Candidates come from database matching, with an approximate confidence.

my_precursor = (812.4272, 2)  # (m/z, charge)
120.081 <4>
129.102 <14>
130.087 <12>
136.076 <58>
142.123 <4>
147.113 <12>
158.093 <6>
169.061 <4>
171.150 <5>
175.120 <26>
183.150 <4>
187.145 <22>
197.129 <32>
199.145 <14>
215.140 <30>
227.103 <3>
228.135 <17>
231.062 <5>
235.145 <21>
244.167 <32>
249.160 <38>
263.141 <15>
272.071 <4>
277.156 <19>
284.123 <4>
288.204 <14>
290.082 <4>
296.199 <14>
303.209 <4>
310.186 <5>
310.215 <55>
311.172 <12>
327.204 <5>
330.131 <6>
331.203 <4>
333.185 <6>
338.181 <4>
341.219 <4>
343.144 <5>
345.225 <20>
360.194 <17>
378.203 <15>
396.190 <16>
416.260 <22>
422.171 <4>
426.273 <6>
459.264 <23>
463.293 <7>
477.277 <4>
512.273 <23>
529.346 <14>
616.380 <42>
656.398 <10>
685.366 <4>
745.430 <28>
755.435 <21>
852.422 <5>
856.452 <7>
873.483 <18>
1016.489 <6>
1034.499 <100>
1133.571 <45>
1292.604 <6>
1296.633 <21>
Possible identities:
* LTIYVC[Carbamidomethyl]Q[Deamidated]ESLQLR (prob. 99%)
PTMs: carbamidomethylation on C6 and deamidation on Q7
Elemental formula: C71H118N18O23S
Calculated mass: 1622.8338 Da
Precursor error: +3.7 ppm
Explained intensity: 64%
Protein: Alpha-globin transcription factor CP2 (TFCP2, Q12800)
Species: Homo sapiens
Precursor neutral mass: 1622.840 Da
What each peak is: 175.120 -> y1, 288.204 -> y2, 416.260 -> y3, 529.346 -> y4, 616.380 -> y5, 745.430 -> y6, 1034.499 -> y8, 1133.571 -> y9, 1296.633 -> y10, 215.140 -> b2, 158.093 -> y1-NH3, 856.452 -> y7-H2O, 1016.489 -> y8-H2O, 197.129 -> b2-H2O, 310.215 -> b3-H2O, 187.145 -> a2, 235.145 -> internal-YV-CO, 249.160 -> internal-IY-CO, 263.141 -> internal-YV, 277.156 -> internal-IY, 290.082 -> internal-C[Carbamidomethyl]Q[Deamidated], 360.194 -> internal-TIY-H2O, 378.203 -> internal-TIY, 477.277 -> internal-TIYV, 136.076 -> immonium Y

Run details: Sample organism: Homo sapiens. The enzyme used for digestion was trypsin. Fragmentation mode: HCD.